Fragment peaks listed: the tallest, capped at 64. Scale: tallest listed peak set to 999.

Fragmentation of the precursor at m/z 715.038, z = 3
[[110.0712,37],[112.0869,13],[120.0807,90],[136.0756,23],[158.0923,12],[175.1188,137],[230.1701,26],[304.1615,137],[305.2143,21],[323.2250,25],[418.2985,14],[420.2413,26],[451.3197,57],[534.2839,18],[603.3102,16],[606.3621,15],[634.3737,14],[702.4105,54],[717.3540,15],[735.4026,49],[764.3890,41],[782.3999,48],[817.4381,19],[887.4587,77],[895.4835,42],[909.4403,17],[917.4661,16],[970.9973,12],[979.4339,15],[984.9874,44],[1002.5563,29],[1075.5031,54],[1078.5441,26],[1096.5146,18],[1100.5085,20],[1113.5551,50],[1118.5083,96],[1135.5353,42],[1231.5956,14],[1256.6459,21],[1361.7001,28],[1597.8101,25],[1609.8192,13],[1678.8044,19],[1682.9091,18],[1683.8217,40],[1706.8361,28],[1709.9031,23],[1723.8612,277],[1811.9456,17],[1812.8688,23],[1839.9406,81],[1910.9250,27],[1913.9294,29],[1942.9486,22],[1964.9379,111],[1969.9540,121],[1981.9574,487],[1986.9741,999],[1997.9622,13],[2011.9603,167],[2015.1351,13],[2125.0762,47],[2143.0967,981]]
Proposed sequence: [TMTpro]-DNFTLIPEGINGIEER plus a sodium ion in place of a proton (+21.982 Da), site not determined (confidence 0.90)
Protein: Dihydropyrimidinase-related protein 4 (Dpysl4, Q62951); Residues: 338-353; Measured neutral mass: 2142.092 Da
Peaks accounted for:
112.0869: immonium R-NH3
120.0807: immonium F
158.0923: y1-NH3
175.1188: y1
304.1615: y2
305.2143: intact tag
420.2413: b1
534.2839: b2
603.3102: y5
717.3540: y6
764.3890: b4-H2O
782.3999: b4
887.4587: y8
895.4835: b5
1118.5083: y10-NH3
1135.5353: y10
1231.5956: y11-NH3
1256.6459: b8
1361.7001: y12
1597.8101: b12
1609.8192: y14
1706.8361: y15-NH3
1723.8612: y15
1811.9456: a14
1839.9406: b14
2143.0967: precursor

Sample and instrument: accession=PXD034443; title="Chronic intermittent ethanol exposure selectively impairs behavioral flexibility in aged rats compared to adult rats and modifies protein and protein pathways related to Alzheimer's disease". Species: Rattus norvegicus. Sample conditions: material: hippocampus; time: young adult (8 weeks old at start); tmt mix: ethanol gavage and water gavage rats; fraction: 19. The proteins were cleaved with trypsin. Tandem mass spectra were obtained on Q Exactive HF.